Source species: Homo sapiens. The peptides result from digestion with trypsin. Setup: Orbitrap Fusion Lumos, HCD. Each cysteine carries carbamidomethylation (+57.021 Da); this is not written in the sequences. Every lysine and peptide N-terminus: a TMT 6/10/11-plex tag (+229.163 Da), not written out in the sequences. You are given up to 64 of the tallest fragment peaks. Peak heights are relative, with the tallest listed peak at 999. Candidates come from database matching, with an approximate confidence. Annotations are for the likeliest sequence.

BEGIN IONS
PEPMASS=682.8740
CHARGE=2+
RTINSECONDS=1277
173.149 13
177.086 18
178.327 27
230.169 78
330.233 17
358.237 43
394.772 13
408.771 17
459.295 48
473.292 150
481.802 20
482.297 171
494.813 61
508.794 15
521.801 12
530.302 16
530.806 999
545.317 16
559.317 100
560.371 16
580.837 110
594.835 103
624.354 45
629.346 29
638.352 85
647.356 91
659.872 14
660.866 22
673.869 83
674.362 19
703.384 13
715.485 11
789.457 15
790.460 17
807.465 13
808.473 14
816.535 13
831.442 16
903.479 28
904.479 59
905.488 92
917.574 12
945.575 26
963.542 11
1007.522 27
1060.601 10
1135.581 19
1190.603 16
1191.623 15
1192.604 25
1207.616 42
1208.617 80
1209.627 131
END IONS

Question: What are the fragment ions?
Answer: y2 at 177.086, intact tag at 230.169, a1 at 330.233, b4++ at 473.292, b5-H2O++ at 521.801, b5++ at 530.806, b6++ at 559.317, b7++ at 594.835, b8-H2O++ at 629.346, b8++ at 638.352, precursor-H2O++ at 673.869, precursor-NH3++ at 674.362, internal KTEN[Deamidated] at 703.384, b2 at 715.485, b3 at 816.535, b4 at 945.575, y8 at 1007.522, b5 at 1060.601

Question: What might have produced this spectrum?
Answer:
  QKTEN[Deamidated]GASA 0.99

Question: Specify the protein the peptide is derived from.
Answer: Parathymosin (PTMS, P20962), residues 94 to 102.